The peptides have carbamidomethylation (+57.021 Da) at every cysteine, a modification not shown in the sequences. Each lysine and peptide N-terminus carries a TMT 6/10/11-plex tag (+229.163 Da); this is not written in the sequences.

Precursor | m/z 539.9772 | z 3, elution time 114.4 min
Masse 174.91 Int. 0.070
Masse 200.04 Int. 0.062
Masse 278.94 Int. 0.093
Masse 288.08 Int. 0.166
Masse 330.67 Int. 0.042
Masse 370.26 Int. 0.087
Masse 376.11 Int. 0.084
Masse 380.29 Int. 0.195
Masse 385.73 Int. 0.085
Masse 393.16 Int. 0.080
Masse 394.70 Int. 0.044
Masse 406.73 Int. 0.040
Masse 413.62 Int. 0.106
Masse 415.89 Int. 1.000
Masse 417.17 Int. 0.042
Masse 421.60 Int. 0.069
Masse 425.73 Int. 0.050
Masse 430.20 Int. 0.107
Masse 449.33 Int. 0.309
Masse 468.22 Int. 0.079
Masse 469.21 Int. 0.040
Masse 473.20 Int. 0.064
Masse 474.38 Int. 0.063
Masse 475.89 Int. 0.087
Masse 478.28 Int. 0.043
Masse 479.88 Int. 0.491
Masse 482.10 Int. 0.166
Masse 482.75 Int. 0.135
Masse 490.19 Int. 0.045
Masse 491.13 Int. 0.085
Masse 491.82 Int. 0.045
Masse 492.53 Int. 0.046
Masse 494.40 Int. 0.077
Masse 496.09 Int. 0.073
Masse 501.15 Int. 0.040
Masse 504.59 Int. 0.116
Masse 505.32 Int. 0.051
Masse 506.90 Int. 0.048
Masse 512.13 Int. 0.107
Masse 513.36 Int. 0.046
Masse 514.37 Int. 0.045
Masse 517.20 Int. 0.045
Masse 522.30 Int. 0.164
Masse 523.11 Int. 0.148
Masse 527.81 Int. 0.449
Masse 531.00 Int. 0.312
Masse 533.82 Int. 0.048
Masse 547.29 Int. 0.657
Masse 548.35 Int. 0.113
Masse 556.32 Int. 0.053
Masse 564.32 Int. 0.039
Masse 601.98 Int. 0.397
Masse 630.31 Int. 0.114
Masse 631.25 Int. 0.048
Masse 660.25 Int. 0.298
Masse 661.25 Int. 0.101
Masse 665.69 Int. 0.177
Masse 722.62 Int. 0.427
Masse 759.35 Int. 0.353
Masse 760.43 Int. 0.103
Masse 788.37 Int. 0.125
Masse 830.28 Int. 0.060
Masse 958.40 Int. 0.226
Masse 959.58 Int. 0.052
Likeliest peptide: LSSLEAQLMQIR
ID confidence: secure, 99%
Molecular formula: C67[13C]4H125N18[15N]O21S | Calculated mass: 1616.9123 Da | Error: -1.5 ppm | Cleavages seen: 9 of 11 | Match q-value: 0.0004 | Neutral mass: 1616.910 Da | Specificity: one end was not made by the enzyme
Fragment annotation:
  174.91 y1
  288.08 y2
  330.67 y5^2
  380.29 b5^2
  394.70 y6^2
  406.73 b6-H2O^2
  415.89 b6^2
  430.20 b2 or y7^2
  479.88 b7^2
  517.20 b3
  547.29 y4
  548.35 y4 isotope
  601.98 b9^2
  630.31 b4
  631.25 b4 isotope
  660.25 y5
  661.25 y5 isotope
  665.69 b10^2
  722.62 b11^2
  759.35 b5
  760.43 b5 isotope
  788.37 y6
  830.28 b6
  958.40 b7
  959.58 b7 isotope

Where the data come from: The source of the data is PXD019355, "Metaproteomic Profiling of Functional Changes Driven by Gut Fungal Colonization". Taxonomy: Mus musculus. Sample conditions: material: jejunal tissue. The peptides come from proteins digested with trypsin. MS instrument: Orbitrap Fusion Lumos | fragmentation: CID. Expect fragment mass errors of up to 0.5 m/z.